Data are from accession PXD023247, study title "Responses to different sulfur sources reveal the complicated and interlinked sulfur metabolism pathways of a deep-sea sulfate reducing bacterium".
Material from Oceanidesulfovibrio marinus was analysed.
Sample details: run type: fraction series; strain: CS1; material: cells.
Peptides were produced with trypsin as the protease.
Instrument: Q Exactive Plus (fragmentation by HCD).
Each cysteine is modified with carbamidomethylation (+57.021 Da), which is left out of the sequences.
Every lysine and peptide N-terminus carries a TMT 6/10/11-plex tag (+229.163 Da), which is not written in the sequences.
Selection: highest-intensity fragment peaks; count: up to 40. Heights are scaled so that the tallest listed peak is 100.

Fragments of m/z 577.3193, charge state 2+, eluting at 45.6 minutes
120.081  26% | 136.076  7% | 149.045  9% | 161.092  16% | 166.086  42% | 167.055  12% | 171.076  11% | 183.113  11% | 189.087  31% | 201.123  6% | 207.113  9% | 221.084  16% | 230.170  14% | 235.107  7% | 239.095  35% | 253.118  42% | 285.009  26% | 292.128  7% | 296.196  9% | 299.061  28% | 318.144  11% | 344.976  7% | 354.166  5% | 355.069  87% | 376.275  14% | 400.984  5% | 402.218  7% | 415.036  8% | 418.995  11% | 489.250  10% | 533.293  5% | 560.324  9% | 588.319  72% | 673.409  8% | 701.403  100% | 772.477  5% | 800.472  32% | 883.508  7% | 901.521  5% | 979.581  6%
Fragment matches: 166.086 is y1 +F, 253.118 is y2 +S, 354.166 is y3 +T, 402.218 is b2 +GD, 489.250 is b3 +S, 588.319 is b4 +V, 701.403 is b5 +L, 800.472 is b6 +V, 901.521 is b7 +T, 235.107 is y2-H2O, 883.508 is b7-H2O, 560.324 is a4, 673.409 is a5, 772.477 is a6, 161.092 is int(TS-CO), 171.076 is int(TS-H2O), 183.113 is int(VT-H2O), 189.087 is int(TS), 201.123 is int(VT), 120.081 is Imm-F, 230.170 is whole tag
Likeliest peptide: GDSVLVTSF [0.99]
PTMs: only the fixed ones | Intensity explained: 60% | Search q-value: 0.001 | Order taken from the database: G1-D2